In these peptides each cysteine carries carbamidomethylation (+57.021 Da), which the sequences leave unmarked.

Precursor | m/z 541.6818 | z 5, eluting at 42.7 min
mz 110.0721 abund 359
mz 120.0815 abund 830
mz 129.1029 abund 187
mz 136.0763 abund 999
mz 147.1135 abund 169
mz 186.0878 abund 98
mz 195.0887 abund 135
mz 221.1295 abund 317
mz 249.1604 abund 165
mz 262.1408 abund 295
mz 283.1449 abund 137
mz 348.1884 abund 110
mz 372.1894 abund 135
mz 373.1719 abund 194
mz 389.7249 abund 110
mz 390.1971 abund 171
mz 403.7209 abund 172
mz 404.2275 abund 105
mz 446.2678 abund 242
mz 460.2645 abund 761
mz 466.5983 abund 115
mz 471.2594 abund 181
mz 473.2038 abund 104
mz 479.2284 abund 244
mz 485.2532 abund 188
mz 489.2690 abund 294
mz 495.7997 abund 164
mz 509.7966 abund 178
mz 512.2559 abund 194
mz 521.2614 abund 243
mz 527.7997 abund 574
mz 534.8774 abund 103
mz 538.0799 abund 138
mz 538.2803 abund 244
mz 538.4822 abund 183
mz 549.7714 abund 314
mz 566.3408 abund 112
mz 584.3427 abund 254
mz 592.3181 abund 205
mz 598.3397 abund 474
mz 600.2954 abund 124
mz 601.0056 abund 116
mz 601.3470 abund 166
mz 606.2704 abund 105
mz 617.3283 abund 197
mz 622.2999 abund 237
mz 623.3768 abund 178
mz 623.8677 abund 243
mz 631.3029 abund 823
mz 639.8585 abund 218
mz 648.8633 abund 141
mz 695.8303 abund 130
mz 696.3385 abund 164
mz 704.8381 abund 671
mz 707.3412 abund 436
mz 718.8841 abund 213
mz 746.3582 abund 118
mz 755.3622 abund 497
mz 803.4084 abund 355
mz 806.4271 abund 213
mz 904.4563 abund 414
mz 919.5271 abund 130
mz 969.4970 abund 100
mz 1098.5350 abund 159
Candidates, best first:
- LGKRM[Oxidation]GFLYLTFYGHTWQVQDK (prob. 99%)
Mods: oxidation on M5
Calculated monoisotopic mass: 2703.3632 Da
Precursor mass error: +3.5 ppm
Bond coverage: 14 of 21
Protein match: Gamma-butyrobetaine dioxygenase (BBOX1, O75936)
Precursor neutral mass: 2703.373 Da
Order not fixed by the main ion series: L1-F7, Y9-L10
Fragment ions:
imm. H 110.0721
imm. F 120.0815
y(1)-H2O 129.1029
imm. Y 136.0763
y(1) 147.1135
int(GH) 195.0887
y(2) 262.1408
y(3)-H2O 372.1894
y(3)-NH3 373.1719
y(3) 390.1971
b(7)++ 403.7209
b(8)++ 460.2645
y(4)-H2O 471.2594
y(4) 489.2690
y(8)-H2O++ 512.2559
y(8)++ 521.2614
precursor-H2O^5 538.0799
precursor-NH3^5 538.2803
precursor-NH3^5 M+1 538.4822
y(9)++ 549.7714
b(10)++ 598.3397
y(5)-NH3 600.2954
y(5) 617.3283
y(10)-H2O++ 622.2999
y(10)++ 631.3029
b(11)-H2O++ 639.8585
b(11)++ 648.8633
y(11)-H2O++ 695.8303
y(11)-H2O++ M+1 696.3385
y(11)++ 704.8381
y(12)-H2O++ 746.3582
y(12)++ 755.3622
y(6) 803.4084
y(7) 904.4563
b(8) 919.5271
y(9) 1098.5350

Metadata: This one is from Homo sapiens. The peptides come from proteins digested with trypsin. Fragmentation mode: HCD.